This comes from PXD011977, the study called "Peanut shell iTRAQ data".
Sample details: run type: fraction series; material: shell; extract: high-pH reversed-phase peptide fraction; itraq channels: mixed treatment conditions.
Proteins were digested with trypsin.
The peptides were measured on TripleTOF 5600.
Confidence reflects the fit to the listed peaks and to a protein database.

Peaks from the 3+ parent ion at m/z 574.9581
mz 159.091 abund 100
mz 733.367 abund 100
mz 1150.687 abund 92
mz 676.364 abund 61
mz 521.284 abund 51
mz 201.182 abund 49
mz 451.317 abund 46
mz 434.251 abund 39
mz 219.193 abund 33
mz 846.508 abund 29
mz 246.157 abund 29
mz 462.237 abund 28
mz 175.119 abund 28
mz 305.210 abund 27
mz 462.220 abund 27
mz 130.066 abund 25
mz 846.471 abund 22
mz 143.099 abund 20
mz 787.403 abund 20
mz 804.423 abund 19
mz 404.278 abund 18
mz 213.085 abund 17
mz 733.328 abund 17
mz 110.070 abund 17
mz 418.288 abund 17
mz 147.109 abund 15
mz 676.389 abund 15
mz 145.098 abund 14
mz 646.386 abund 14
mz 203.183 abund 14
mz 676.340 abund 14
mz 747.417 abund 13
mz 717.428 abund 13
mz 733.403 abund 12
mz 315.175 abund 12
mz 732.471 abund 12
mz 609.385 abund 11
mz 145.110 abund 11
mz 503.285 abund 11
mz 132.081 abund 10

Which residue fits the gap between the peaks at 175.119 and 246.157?
For a gap of 71.038, the match is alanine (A), with residue mass 71.037.

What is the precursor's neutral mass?
1721.852 Da [(m/z − 1.00728) × 3].

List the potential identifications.
  (itraq8)-ESPDWQTLSEAR (confidence 99%)

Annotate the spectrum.
ion	m/z
immonium W	159.091
y1	175.119
int. PD	213.085
y2	246.157
tag ion	305.210
b1	434.251
y4	462.237
b2-H2O	503.285
b2	521.284
y6	676.364
b4	733.367
y7-NH3	787.403
y7	804.423

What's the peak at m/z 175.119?
m/z 175.119 = y1; the last residue (R), charge 1+.

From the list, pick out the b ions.
b1, b2 and b4.

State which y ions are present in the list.
y1, y2, y4, y6 and y7.

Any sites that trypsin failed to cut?
None were missed.